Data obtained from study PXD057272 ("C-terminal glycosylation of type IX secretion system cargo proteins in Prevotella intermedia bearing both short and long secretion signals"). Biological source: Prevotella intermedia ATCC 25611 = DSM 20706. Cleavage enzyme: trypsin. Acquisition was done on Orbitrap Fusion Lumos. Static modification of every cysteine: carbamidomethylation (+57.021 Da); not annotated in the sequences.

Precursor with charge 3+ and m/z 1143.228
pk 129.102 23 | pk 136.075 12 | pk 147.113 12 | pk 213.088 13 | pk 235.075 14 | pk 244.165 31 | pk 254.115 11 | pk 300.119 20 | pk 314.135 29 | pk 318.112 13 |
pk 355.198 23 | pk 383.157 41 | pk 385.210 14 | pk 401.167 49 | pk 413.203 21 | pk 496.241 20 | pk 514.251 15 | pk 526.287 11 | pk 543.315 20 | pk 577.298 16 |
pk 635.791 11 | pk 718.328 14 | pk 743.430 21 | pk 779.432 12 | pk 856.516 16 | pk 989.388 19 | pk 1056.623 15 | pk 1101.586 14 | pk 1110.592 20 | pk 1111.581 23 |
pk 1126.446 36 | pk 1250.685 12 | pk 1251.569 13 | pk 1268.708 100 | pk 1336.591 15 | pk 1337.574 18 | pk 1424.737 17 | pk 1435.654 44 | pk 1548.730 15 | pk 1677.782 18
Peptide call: (+26)-TGDTLCDEAHPIVLESM(ox)TFPDTVISIAVEPK - highly likely
Monoisotopic mass: 3426.6575 Da
Share of listed intensity explained: 76%
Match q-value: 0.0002
From protein: Elongation factor G (fusA, A0A0S3UJJ2)
Protein's organism: Prevotella intermedia
Measured neutral mass: 3426.662 Da
Peaks accounted for:
pk 129.102 23 y1-H2O | pk 136.075 12 ? | pk 147.113 12 y1 | pk 213.088 13 internal PD | pk 235.075 14 internal SM(ox) | pk 244.165 31 y2 | pk 254.115 11 ? | pk 300.119 20 b3 | pk 314.135 29 internal PDT | pk 318.112 13 ? |
pk 355.198 23 y3-H2O | pk 383.157 41 b4-H2O | pk 385.210 14 ? | pk 401.167 49 b4 | pk 413.203 21 internal PDTV | pk 496.241 20 b5-H2O | pk 514.251 15 b5 | pk 526.287 11 y5-NH3 | pk 543.315 20 y5 | pk 577.298 16 ? |
pk 635.791 11 ? | pk 718.328 14 b13²⁺ | pk 743.430 21 y7 | pk 779.432 12 ? | pk 856.516 16 y8 | pk 989.388 19 b9 | pk 1056.623 15 y10 | pk 1101.586 14 ? | pk 1110.592 20 ? | pk 1111.581 23 ? |
pk 1126.446 36 b10 | pk 1250.685 12 ? | pk 1251.569 13 ? | pk 1268.708 100 y12 | pk 1336.591 15 b12 | pk 1337.574 18 ? | pk 1424.737 17 ? | pk 1435.654 44 b13 | pk 1548.730 15 b14 | pk 1677.782 18 b15